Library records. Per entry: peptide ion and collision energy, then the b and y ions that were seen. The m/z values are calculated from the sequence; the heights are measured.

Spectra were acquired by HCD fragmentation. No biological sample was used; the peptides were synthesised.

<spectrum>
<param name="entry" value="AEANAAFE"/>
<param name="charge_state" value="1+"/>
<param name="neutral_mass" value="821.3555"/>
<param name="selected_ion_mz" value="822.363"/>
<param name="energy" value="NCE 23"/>
<mz_array>201.087 272.124 295.129 366.166 386.167 437.203 457.204 528.241 551.246 622.283 675.310</mz_array>
<intensity_array>2 4 4 3 11 7 48 100 8 13 73</intensity_array>
<assignment>"b2" "b3" "y2" "y3" "b4" "y4" "b5" "b6" "y5" "y6" "b7"</assignment>
</spectrum>

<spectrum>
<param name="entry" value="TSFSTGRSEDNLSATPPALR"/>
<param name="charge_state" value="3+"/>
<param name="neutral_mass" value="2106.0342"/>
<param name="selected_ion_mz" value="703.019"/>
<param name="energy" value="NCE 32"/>
<mz_array>175.119 189.087 228.650 277.176 327.700 336.155 423.187 456.293 534.733 553.346 591.755 648.297 654.393 691.813 725.430 737.358 792.410 812.462 842.934 886.450 925.547 959.984 1003.500 1039.589 1068.459 1182.502 1295.586</mz_array>
<intensity_array>9 14 2 23 2 1 3 19 2 100 9 7 38 2 44 5 8 68 15 36 4 26 4 2 8 23 4</intensity_array>
<assignment>"y1" "b2" "y4(2+)" "y5(2+)" "y6(2+)" "b3" "b4" "y4" "b10(2+)" "y5" "b11(2+)" "b12(2+)" "y6" "b13(2+)" "y7" "b7" "y15(2+)" "y8" "y16(2+)" "y17(2+)" "y9" "y18(2+)" "y19(2+)" "y10" "b10" "b11" "b12"</assignment>
</spectrum>

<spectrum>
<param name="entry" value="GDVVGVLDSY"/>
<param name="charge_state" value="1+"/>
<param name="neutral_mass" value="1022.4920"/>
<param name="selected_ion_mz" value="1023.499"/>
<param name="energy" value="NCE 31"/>
<mz_array>173.056 182.081 269.113 272.124 371.193 384.140 428.214 497.224 527.282 596.293 640.366 653.314 752.383 755.393 842.425</mz_array>
<intensity_array>2 9 27 79 28 12 100 12 46 4 9 3 4 2 1</intensity_array>
<assignment>"b2" "y1" "y2" "b3" "b4" "y3" "b5" "y4" "b6" "y5" "b7" "y6" "y7" "b8" "b9"</assignment>
</spectrum>

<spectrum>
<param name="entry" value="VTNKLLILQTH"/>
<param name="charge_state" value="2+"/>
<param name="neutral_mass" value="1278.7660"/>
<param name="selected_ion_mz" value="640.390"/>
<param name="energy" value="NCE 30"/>
<mz_array>156.077 201.123 257.124 385.183 443.261 483.311 498.267 540.332 556.345 590.856 611.351 669.429 724.435 782.513 837.519 895.598 965.614 1079.657 1124.704</mz_array>
<intensity_array>100 20 85 35 30 20 70 50 55 45 65 45 100 30 85 25 25 25 10</intensity_array>
<assignment>"y1" "b2" "y2" "y3" "b4" "y8(2+)" "y4" "y9(2+)" "b5" "y10(2+)" "y5" "b6" "y6" "b7" "y7" "b8" "y8" "y9" "b10"</assignment>
</spectrum>

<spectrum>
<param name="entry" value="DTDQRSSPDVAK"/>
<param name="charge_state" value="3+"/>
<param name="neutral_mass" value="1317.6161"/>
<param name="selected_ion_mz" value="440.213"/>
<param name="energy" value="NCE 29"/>
<mz_array>147.113 217.082 218.150 265.153 317.218 430.235 432.245 494.265 529.298 551.778 602.302 616.330 703.362 790.333 887.385 1002.412</mz_array>
<intensity_array>30 16 25 17 22 7 6 82 27 100 47 5 6 2 7 2</intensity_array>
<assignment>"y1" "b2" "y2" "y5(2+)" "y3" "y8(2+)" "y4" "y9(2+)" "y5" "y10(2+)" "y11(2+)" "y6" "y7" "b7" "b8" "b9"</assignment>
</spectrum>